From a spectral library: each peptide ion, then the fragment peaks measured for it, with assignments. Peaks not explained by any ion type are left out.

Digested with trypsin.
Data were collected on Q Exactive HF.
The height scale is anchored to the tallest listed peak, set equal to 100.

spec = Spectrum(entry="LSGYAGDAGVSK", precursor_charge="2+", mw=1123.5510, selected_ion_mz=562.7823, mz=[129.10, 130.09, 136.08, 147.11, 173.13, 183.11, 187.07, 193.10, 201.12, 216.13, 221.09, 228.13, 234.14, 240.13, 244.09, 258.14, 308.12, 379.16, 390.24, 461.27, 576.30, 633.32, 704.36, 867.42, 924.44, 1011.47], ab=[66, 17, 100, 34, 40, 13, 6, 26, 31, 6, 10, 6, 26, 30, 5, 18, 12, 5, 13, 29, 5, 38, 55, 11, 32, 33], ann=["y1-H2O", "y1-NH3", "imm(Y)", "y1", "a2", "b2-H2O", "internal DA", "internal GY-CO", "b2", "y2-H2O", "internal GY", "internal AGV", "y2", "b3-H2O", "internal AGD", "b3", "internal SGY", "internal SGYA", "y4", "y5", "y6", "y7", "y8", "y9", "y10", "y11"])
Assignment confidence: 0.99

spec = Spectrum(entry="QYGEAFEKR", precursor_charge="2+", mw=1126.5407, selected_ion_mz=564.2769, mz=[101.07, 102.05, 112.09, 120.08, 136.08, 158.09, 159.08, 175.12, 187.07, 191.12, 201.09, 219.11, 258.11, 264.13, 274.12, 275.10, 303.21, 321.16, 325.68, 381.20, 415.23, 418.71, 432.26, 461.17, 555.27, 579.32, 650.36, 819.40, 836.42, 999.49], ab=[14, 15, 8, 25, 40, 7, 12, 70, 36, 11, 8, 17, 19, 28, 23, 18, 58, 12, 13, 7, 6, 11, 19, 12, 87, 35, 57, 8, 100, 13], ann=["a1", "imm(E)", "imm(R-NH3)", "imm(F)", "imm(Y)", "y1-NH3", "internal GE-CO", "y1", "internal GE", "internal AF-CO", "internal EA", "internal AF", "internal GEA", "a2", "b2-H2O", "b2-NH3", "y2", "a3", "y5^2", "y6-H2O^2", "y3-NH3", "y7^2", "y3", "b4-NH3", "precursor-H2O^2", "y4", "y5", "y7-NH3", "y7", "y8"])
Assignment confidence: 0.99